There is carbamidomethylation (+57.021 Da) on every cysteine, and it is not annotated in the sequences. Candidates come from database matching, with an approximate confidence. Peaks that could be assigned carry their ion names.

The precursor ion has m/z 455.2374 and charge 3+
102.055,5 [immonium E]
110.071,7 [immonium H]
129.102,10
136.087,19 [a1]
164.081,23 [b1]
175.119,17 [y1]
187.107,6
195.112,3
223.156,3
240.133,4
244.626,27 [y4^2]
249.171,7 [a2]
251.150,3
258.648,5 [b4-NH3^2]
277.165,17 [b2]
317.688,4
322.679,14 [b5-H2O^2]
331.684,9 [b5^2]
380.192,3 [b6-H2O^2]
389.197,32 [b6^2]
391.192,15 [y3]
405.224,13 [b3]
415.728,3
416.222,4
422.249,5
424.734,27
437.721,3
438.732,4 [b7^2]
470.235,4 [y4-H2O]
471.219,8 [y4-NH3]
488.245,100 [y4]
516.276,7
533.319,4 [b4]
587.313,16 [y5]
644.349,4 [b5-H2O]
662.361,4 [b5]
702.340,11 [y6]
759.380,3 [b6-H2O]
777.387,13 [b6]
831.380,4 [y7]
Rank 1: [Delta:H(2)C(2)]-HIQKEDVPSER
How sure: 90%
Share of listed intensity explained: 83%
Backbone bonds with an ion: 9 of 10
Source protein: Alpha-S1-casein (CSN1S1, P02662)
Position in protein: 95-105
Precursor neutral mass: 1362.690 Da

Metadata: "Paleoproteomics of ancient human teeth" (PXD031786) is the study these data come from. The biological source of the sample is Homo sapiens. The proteins were cleaved with trypsin. What were the spectra measured on? Orbitrap Exploris 480.